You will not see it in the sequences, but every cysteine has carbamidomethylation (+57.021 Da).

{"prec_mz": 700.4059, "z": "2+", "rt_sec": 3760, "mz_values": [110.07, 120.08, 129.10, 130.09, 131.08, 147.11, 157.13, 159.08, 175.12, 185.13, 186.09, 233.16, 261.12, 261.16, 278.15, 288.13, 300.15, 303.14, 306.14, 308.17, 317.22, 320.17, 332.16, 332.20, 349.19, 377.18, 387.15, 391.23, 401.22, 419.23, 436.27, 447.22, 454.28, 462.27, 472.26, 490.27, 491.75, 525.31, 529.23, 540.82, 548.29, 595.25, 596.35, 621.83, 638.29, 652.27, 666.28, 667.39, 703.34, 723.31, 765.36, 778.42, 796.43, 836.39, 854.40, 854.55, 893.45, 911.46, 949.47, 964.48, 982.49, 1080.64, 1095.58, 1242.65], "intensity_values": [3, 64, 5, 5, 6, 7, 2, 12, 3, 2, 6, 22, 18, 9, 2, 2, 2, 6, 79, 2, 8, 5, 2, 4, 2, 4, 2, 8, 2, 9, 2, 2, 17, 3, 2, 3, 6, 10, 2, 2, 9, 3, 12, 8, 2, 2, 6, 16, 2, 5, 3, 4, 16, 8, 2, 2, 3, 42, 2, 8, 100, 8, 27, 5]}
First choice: YRPEAPILVVSR
Match probability: 90%
Other candidates: n/a
Modifications: none
Molecular formula: C64H106N18O17
Theoretical neutral mass: 1398.7983 Da
Error: -0.8 ppm
From protein: Pyruvate kinase (A0A0F7SM74)
Order not shown by the fragments: Y1-R2, P3-E4, A5-S11
Interpreted peaks:
175.12: y1
303.14: b2-NH3
320.17: b2
540.82: y10²⁺
854.55: y8
1080.64: y10
Further peaks fit a co-eluting peptide: SAFIADEAAAHGLK, 2+, precursor 700.86. Ions: y1 147.11, b2 159.08, b3 306.14, y3 317.22, b4 419.23, y4 454.28, b5 490.27, y5 525.31, y6 596.35, y7 667.39, y8 796.43, y9 911.46, y10 982.49, y11 1095.58, y12 1242.65

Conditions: Origin (species): Phaffia rhodozyma. Experimental condition: strain: CBS 6938; genotype: wild type; material: cells; time: 12 h culture; extract: K-ε-GG ubiquitin remnant peptide enrichment. The proteins were cleaved with trypsin. Instrument = Q Exactive HF-X; fragmentation = HCD.